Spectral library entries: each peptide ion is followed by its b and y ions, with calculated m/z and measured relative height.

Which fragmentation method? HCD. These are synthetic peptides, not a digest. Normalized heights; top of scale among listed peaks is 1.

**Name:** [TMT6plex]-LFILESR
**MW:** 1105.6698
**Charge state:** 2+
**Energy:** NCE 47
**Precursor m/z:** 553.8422
m/z 175.119 (0.54) "y1"
m/z 262.151 (1.00) "y2"
m/z 343.254 (0.54) "b1"
m/z 391.194 (0.06) "y3"
m/z 490.323 (0.94) "b2"
m/z 504.278 (0.09) "y4"
m/z 603.407 (0.54) "b3"
m/z 617.362 (0.07) "y5"
m/z 716.491 (0.14) "b4"
m/z 764.430 (0.12) "y6"
m/z 845.533 (0.04) "b5"

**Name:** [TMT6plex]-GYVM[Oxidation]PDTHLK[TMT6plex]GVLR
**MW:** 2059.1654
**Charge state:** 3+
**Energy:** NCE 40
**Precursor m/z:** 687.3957
m/z 175.119 (0.87) "y1"
m/z 287.192 (0.30) "b1"
m/z 288.203 (0.10) "y2"
m/z 387.271 (0.04) "y3"
m/z 401.279 (0.03) "y5++"
m/z 444.293 (0.17) "y4"
m/z 450.255 (0.70) "b2"
m/z 457.821 (0.07) "y6++"
m/z 526.351 (0.25) "y7++"
m/z 549.323 (0.61) "b3"
m/z 576.874 (1.00) "y8++"
m/z 634.388 (0.10) "y9++"
m/z 682.914 (0.30) "y10++"
m/z 696.359 (0.09) "b4"
m/z 793.412 (0.04) "b5"
m/z 801.551 (0.16) "y5"
m/z 805.966 (0.06) "y12++"
m/z 908.439 (0.07) "b6"
m/z 914.635 (0.18) "y6"
m/z 1051.694 (0.07) "y7"
m/z 1152.741 (0.12) "y8"
m/z 1364.821 (0.25) "y10"

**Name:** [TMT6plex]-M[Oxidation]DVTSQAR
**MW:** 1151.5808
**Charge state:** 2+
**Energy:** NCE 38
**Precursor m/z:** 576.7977
m/z 175.119 (1.00) "y1"
m/z 246.156 (0.12) "y2"
m/z 377.206 (0.09) "b1"
m/z 461.247 (0.29) "y4"
m/z 492.233 (0.18) "b2"
m/z 562.294 (0.18) "y5"
m/z 591.301 (0.15) "b3"
m/z 661.363 (0.82) "y6"
m/z 692.349 (0.15) "b4"
m/z 776.390 (0.47) "y7"
m/z 779.381 (0.12) "b5"
m/z 907.439 (0.12) "b6"